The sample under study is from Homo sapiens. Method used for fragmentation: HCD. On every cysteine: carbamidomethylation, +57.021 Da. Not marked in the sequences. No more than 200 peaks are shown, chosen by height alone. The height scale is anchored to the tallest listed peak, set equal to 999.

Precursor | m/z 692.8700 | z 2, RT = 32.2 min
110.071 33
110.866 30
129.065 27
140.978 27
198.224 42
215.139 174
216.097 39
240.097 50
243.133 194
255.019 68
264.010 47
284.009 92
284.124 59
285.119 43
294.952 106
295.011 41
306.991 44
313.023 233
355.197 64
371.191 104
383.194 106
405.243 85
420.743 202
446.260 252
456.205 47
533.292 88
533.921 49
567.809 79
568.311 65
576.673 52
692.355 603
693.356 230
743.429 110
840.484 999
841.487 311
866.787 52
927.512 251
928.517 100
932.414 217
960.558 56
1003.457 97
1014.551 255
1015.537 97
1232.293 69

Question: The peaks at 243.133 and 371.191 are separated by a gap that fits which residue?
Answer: The gap is 128.058, which matches glutamine (Q), residue mass 128.059.

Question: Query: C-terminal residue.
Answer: Lysine (K)

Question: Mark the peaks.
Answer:
446.26	y4
533.29	y5
743.43	y7
840.48	y8
420.74	y8^2
927.51	y9
1014.55	y10
243.13	b2
371.19	b3
215.14	a2
216.10	internal QS
841.49	y8 M+1
928.52	y9 M+1

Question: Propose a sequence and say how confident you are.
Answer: IEQSSPPLSPTTK [99%]

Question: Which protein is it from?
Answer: Lymphocyte-specific protein 1 (LSP1, P33241), residues 185 to 197.

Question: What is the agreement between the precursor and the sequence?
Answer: The calculated m/z equals 692.8696; accordingly, the error equals +0.6 ppm.